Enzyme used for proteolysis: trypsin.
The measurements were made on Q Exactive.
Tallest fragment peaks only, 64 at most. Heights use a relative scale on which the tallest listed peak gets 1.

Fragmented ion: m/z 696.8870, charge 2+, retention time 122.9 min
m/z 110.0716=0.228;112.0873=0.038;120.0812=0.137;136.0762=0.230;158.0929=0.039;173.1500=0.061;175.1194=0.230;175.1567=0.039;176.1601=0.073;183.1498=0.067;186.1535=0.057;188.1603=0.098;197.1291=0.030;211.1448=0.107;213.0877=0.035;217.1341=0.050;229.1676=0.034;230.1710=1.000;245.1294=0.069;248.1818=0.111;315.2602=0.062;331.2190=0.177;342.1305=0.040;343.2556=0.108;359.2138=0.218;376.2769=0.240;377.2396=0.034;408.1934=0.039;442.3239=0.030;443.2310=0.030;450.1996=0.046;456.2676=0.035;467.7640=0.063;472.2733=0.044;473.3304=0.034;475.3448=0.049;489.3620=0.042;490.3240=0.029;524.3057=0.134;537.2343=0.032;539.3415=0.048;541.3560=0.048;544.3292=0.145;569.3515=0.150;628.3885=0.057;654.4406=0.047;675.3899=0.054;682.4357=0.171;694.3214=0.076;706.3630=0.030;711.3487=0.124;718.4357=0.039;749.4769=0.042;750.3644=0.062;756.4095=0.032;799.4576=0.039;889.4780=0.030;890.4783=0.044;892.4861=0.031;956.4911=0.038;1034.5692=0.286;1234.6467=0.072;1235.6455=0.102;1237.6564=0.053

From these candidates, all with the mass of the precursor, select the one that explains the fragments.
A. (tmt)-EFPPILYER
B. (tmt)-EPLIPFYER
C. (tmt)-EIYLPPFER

B
Matched fragment ions of the b and y series: 3 for A, 7 for B and 3 for C.

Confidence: confident
Peaks accounted for:
| m/z | ion |
|---|---|
| 230.17 | intact tag |
| 1034.57 | y8 |
| 136.08 | Y immonium |
| 175.12 | y1 |
| 359.21 | b1 |
| 331.22 | a1 |
| 682.44 | b4 |
| 569.35 | b3 |
| 120.08 | F immonium |
| 711.35 | y5 |
| 694.32 | y5-NH3 |
| 541.36 | a3 |
| 654.44 | a4 |
| 450.20 | y3-NH3 |
| 408.19 | int. PFY |
| 158.09 | y1-NH3 |
| 112.09 | R-NH3 immonium |
| 456.27 | b2 |
| 537.23 | int. PFYE |